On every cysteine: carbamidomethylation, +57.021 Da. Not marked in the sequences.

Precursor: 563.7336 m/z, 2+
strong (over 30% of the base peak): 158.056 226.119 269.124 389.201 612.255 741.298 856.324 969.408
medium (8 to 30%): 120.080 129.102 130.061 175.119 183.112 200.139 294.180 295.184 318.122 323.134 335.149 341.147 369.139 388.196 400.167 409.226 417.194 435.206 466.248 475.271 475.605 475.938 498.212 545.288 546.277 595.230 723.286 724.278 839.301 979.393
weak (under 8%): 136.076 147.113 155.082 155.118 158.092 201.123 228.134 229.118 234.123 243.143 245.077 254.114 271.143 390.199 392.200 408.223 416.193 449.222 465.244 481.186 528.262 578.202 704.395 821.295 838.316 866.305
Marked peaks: 175.119 = y1 +R, 335.149 = y2 +C, 498.212 = y3 +Y, 612.255 = y4 +N, 741.298 = y5 +E, 856.324 = y6 +D, 969.408 = y7 +L, 158.056 = b1 +(+43.01)-N, 271.143 = b2 +L, 158.092 = y1-NH3, 318.122 = y2-NH3, 481.186 = y3-NH3, 595.230 = y4-NH3, 723.286 = y5-H2O, 724.278 = y5-NH3, 838.316 = y6-H2O, 839.301 = y6-NH3, 254.114 = b2-NH3, 369.139 = b3-NH3, 130.061 = a1, 243.143 = a2, 201.123 = internal-LD-CO, 229.118 = internal-LD, 245.077 = internal-DE, 136.076 = immonium Y
Putative peptide: (+43.01)-NLDENYCR, fairly high, 90%
Molecular formula: C44H67N15O18S
Theoretical neutral mass: 1125.4509 Da
Matched intensity: 53%
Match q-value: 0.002
From protein: Plasminogen (PLG, P00747)
Position in protein: 318-325
Protein's organism: Homo sapiens
Observed mass: 1125.453 Da

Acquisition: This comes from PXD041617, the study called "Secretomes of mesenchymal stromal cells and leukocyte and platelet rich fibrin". The origin of the sample is Homo sapiens. The enzyme used for digestion was trypsin. The instrument was LTQ Orbitrap Elite, and the fragmentation method was HCD.